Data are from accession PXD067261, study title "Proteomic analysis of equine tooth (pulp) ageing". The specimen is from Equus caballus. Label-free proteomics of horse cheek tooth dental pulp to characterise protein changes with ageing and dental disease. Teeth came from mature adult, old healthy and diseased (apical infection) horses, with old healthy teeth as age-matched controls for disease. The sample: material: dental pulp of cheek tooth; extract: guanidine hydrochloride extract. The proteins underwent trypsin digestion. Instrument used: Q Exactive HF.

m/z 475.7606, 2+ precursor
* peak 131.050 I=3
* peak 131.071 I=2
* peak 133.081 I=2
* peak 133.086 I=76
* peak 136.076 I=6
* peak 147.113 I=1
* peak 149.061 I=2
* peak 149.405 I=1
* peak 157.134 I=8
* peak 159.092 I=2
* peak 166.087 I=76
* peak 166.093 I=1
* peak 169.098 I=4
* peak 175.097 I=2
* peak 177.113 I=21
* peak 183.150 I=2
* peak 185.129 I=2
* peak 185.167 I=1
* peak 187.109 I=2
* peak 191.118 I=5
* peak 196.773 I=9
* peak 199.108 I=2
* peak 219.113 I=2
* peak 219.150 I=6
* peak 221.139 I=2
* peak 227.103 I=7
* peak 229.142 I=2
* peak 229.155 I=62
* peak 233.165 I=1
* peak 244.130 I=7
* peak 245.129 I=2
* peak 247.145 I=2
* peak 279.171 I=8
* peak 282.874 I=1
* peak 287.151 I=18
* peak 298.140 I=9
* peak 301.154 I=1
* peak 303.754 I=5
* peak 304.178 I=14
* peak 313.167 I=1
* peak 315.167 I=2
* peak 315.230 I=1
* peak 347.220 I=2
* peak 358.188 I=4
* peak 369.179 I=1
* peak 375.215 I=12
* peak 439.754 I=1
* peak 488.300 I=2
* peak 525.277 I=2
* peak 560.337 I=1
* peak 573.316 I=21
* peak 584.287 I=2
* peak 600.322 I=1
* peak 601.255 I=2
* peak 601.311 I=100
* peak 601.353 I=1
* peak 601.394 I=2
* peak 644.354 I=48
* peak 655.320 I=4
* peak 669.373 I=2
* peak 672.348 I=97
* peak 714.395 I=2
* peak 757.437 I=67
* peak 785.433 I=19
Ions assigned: 166.09: y1 | 279.17: y2 | 304.18: b2 | 375.22: b3 | 601.31: b5 | 672.35: b6 | 785.43: b7 | 287.15: b2-17 | 358.19: b3-17 | 584.29: b5-17 | 655.32: b6-17 | 347.22: a3 | 573.32: a5 | 644.35: a6 | 757.44: a7 | 157.13: internal-AL-28 | 169.10: internal-AP | 185.13: internal-AL | 199.11: internal-PE-28 | 227.10: internal-PE | 298.14: internal-APE | 369.18: internal-APEA
Proposed peptides: {"FRAPEALF": 0.98}
Matched intensity: 67%
Bond coverage: 5 of 7
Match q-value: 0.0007
Neutral mass: 949.507 Da
Peptide ends: one end was not made by the enzyme
Order not shown by the fragments: F1-R2, P4-E5